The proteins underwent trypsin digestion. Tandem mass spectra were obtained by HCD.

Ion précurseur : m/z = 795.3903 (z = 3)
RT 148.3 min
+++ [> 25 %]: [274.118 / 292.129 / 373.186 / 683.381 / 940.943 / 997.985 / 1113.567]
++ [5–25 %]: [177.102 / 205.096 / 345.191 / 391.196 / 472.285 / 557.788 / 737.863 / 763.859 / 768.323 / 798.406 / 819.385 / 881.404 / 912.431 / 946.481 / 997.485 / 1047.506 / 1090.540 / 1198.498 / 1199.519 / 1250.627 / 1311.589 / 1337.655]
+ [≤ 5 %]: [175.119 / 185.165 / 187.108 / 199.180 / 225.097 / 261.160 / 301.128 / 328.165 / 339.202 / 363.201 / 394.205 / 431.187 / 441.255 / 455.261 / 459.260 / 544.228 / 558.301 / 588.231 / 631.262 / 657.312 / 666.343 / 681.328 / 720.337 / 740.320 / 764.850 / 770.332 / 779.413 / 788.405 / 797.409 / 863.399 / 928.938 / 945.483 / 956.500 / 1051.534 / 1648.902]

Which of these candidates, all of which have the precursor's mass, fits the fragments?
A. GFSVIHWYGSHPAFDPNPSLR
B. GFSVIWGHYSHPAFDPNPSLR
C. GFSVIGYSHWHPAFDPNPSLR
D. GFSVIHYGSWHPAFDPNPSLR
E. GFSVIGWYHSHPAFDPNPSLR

E fits best. Matches among the b and y ions: 16 for A, 17 for B, 15 for C, 14 for D and 19 for E.

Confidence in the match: 99%
Peak identities: {"175.119": "y1", "177.102": "a2", "187.108": "SV internal", "205.096": "b2", "225.097": "HS internal", "274.118": "b3-H2O", "292.129": "b3", "301.128": "YH internal", "363.201": "a4", "373.186": "b4-H2O", "391.196": "b4", "455.261": "y4-NH3", "472.285": "y4", "544.228": "GWYH internal", "683.381": "y6", "720.337": "b13++", "737.863": "y13++", "798.406": "y7", "819.385": "y14++", "912.431": "y15++", "940.943": "y16++", "945.483": "y8", "997.485": "y17++", "997.985": "y17++ isotope", "1047.506": "b9", "1090.540": "y19++", "1113.567": "y10", "1250.627": "y11", "1337.655": "y12"}